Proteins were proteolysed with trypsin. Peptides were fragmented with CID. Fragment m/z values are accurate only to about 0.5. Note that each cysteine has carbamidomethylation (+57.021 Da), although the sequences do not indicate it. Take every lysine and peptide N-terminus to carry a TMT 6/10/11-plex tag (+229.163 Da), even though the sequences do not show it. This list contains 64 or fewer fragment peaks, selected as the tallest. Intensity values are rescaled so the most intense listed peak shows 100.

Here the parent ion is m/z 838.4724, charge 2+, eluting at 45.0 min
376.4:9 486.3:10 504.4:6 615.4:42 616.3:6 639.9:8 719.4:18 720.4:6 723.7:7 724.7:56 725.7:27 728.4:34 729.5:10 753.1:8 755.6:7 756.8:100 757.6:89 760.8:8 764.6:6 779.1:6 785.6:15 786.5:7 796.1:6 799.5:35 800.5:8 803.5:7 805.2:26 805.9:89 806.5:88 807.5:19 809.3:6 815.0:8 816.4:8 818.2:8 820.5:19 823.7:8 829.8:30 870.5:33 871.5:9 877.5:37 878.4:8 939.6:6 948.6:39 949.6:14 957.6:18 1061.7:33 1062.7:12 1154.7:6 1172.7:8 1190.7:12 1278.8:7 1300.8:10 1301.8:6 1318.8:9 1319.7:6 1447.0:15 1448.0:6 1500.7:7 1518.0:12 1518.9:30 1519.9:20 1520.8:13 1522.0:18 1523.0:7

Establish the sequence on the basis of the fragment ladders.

The precursor ion at m/z 838.4724 carries charge 2+, so its neutral mass is 1674.930 Da.

Series: y; read from: C-terminus; start: water plus a proton (19.018):
y1 376.4: +357.4 = K(+229.16)
y2 504.4: +128.0 = Q
y4 719.4: +215.0 = a mass that would fit N + T, or Q + S
y5 806.5: +87.1 = S
y6 877.5: +71.0 = A
y7 948.6: +71.1 = A
y8 1061.7: +113.1 = L/I
y9 1190.7: +129.0 = E
y10 1318.8: +128.1 = Q
Delta mass, final y ion to intact peptide (MH+): 357.1 = a mass that would fit Q, or A + G, after taking off the terminal +229.16

b series (read from the N-terminus; start 1.007, a proton):
b(n) 486.3: +485.3 = a gap consistent with Q + Q, after taking off the terminal +229.16
b(n) 615.4: +129.1 = E
b(n) 728.4: +113.0 = L/I
b(n) 799.5: +71.1 = A
b(n) 870.5: +71.0 = A
b(n) 957.6: +87.1 = S
b(n) 1300.8: +343.2 = residues left unassigned
Subtracting water and the last b ion from MH+: 357.1 = K(+229.16)

Reading, N- to C-terminus: [gap 357.1]QELAAS[gap 215.0]QK (unresolved stretches are given as masses). Each L may be isoleucine.

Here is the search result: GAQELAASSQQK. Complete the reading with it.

357.1 Da is [TMT6plex]-GA, whose residues add up to 357.222.
215.0 Da is SQ, whose residues add up to 215.091.
Calculated mass 1674.931 Da; observed 1674.930 Da.

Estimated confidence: 99%
Identified fragments:
  376.4 y1+
  504.4 y2+
  719.4 y4+
  806.5 y5+
  877.5 y6+
  948.6 y7+
  1061.7 y8+
  1190.7 y9+
  1318.8 y10+
  486.3 b3+
  615.4 b4+
  728.4 b5+
  799.5 b6+
  870.5 b7+
  957.6 b8+
  1300.8 b11+
  939.6 b8-H2O+
  1154.7 b10-H2O+
  1172.7 b10+ or y9-H2O+
  829.8 p-H2O++
  616.3 b4+ iso1
  720.4 y4+ iso1
  729.5 b5+ iso1
  800.5 b6+ iso1
  807.5 y5+ iso1
  871.5 b7+ iso1
  878.4 y6+ iso1
  949.6 y7+ iso1
  1062.7 y8+ iso1
  1319.7 y10+ iso1